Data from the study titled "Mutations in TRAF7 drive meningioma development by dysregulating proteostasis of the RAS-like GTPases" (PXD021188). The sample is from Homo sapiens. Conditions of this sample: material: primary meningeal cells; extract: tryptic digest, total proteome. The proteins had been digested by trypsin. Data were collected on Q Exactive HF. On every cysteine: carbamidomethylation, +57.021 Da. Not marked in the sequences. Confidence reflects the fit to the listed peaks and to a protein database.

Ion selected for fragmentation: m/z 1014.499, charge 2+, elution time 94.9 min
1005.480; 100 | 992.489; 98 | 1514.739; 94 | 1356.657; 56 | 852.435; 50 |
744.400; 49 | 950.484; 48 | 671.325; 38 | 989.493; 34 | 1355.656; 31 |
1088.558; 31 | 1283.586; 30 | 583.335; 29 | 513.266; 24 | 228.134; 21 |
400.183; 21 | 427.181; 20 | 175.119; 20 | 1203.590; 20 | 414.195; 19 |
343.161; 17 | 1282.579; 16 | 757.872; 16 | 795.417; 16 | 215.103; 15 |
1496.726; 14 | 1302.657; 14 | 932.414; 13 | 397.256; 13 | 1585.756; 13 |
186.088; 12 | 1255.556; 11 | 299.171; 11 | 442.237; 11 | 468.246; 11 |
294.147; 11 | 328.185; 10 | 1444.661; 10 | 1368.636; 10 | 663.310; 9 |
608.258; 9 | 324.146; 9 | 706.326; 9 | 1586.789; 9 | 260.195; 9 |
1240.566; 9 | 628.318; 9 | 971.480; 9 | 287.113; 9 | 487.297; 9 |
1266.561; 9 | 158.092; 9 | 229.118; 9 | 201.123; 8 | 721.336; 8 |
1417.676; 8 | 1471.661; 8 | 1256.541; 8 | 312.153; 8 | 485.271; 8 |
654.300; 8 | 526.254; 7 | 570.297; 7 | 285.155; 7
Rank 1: VDINAPDVDVHGPDWHLK isolated at M+1
How sure: 85%
Other possibilities: none
Elemental formula: C91H135N25O28
Calculated mass: 2025.9908 Da
Intensity explained: 54%
Precursor neutral mass: 2026.983 Da (M+1 peak)
Stretches of unproven order: V1-D2, P13-D14, L17-K18
Fragment annotation:
260.195: y2
397.256: y3
583.335: y4
795.417: y6
852.435: y7
989.493: y8
1088.558: y9
1203.590: y10
1302.657: y11
1417.676: y12
1514.739: y13
757.872: y13^2
1585.756: y14
215.103: b2
328.185: b3
513.266: b5
1444.661: b14
971.480: y8-18
1496.726: y13-18
485.271: a5
1005.480: precursor-17^2
158.092: int NA-28
186.088: int NA
201.123: int DI-28
228.134: int IN
229.118: int DI
299.171: int INA
312.153: int PDV
324.146: int WH
343.161: int DIN
414.195: int DINA
427.181: int PDVD
526.254: int PDVDV
663.310: int PDVDVH